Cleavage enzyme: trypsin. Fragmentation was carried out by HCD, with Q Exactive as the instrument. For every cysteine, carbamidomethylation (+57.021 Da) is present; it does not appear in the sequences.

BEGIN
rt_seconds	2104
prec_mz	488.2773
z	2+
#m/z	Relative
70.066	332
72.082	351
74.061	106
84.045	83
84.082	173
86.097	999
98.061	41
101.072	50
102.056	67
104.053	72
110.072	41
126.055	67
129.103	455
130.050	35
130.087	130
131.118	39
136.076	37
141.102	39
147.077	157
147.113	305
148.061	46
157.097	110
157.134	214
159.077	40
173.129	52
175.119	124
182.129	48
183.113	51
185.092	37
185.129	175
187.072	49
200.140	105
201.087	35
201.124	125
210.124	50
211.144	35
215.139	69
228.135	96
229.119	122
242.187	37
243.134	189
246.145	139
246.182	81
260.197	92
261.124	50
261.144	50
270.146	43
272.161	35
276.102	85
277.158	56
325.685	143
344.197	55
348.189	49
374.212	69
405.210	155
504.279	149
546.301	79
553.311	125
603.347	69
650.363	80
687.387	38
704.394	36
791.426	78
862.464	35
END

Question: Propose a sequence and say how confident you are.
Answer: LASTVVGGGSK - 0.99

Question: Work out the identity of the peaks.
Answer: y1+ (147.113), y4+ (348.189), y5+ (405.210), y6+ (504.279), y7+ (603.347), y8+ (704.394), y9+ (791.426), y10+ (862.464), b2+ (185.129), b3+ (272.161), y1-H2O+ (129.103), y1-NH3+ (130.087), a2+ (157.134), Imm-V (72.082), Imm-T (74.061), Imm-K-NH3 (84.082), Imm-L/I (86.097)

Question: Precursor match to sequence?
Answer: The m/z should be 488.2771 in theory, so the error is +0.4 ppm.

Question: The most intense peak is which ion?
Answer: The annotation at m/z 86.097 is Imm-L/I, which stands for the immonium ion of leucine or isoleucine.